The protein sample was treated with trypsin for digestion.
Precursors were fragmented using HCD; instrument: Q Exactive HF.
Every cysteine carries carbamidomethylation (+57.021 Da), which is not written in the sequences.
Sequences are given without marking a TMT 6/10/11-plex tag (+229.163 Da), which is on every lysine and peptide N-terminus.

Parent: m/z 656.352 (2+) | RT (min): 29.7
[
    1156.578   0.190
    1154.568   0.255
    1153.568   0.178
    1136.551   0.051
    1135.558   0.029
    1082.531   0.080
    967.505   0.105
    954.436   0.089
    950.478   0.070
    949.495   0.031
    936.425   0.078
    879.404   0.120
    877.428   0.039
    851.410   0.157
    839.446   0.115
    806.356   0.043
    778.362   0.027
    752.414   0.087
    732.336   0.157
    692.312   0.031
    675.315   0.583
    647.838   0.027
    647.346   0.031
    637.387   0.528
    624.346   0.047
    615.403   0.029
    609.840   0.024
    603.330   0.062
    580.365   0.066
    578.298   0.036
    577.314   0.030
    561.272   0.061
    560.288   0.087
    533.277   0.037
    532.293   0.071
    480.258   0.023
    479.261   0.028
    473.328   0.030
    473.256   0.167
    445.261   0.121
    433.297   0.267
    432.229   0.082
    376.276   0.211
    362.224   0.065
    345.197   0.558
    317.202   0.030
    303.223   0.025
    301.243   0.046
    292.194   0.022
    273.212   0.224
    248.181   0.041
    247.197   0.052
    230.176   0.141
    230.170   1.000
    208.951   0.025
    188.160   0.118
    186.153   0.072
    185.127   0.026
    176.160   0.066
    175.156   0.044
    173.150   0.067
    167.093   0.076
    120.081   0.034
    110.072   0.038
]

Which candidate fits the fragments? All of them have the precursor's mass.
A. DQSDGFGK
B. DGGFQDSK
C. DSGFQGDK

A. Matched b and y ions per candidate: 14 for A, 4 for B and 5 for C.

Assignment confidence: high, 99%
Interpreted peaks:
mz,ion
120.081,imm. F
230.170,intact tag
317.202,a(1)
345.197,b(1)
376.276,y(1)
433.297,y(2)
445.261,a(2)
473.256,b(2)
532.293,a(3)
560.288,b(3)
580.365,y(3)
637.387,y(4)
647.346,p-H2O++
647.838,p-NH3++
675.315,b(4)
732.336,b(5)
752.414,y(5)
839.446,y(6)
851.410,a(6)
879.404,b(6)
936.425,b(7)
949.495,y(7)-H2O
950.478,y(7)-NH3
967.505,y(7)